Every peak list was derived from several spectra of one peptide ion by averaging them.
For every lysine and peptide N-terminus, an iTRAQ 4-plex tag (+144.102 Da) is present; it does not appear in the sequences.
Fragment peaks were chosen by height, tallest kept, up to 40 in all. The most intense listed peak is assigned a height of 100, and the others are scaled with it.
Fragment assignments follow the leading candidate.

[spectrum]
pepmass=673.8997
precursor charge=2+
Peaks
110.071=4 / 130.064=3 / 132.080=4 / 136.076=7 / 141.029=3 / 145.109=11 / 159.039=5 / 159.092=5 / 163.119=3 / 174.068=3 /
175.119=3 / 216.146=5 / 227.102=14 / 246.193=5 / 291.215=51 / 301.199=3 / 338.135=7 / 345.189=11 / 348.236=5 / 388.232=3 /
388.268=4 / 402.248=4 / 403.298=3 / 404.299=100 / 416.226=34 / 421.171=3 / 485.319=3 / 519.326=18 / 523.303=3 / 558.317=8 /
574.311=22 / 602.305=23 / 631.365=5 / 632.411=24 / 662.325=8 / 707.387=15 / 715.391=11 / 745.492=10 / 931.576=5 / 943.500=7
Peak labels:
whole tag: 145.11
imm. W: 159.09
b1: 216.15
y1: 291.22
b2: 345.19
a3: 388.23
y2: 404.30
b3: 416.23
y3: 519.33
a4: 574.31
b4: 602.31
y4: 632.41
b5: 715.39
y5: 745.49
y6: 931.58
b7: 943.50
Sequence: AEAWIIDIK (confident)
Molecular formula: C58[13C]6H103N13[15N]2O16; Monoisotopic mass: 1345.7849 Da; Intensity explained: 73%; Order not shown by the fragments: none

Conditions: This one is from Plasmodium falciparum. Method used for fragmentation: HCD.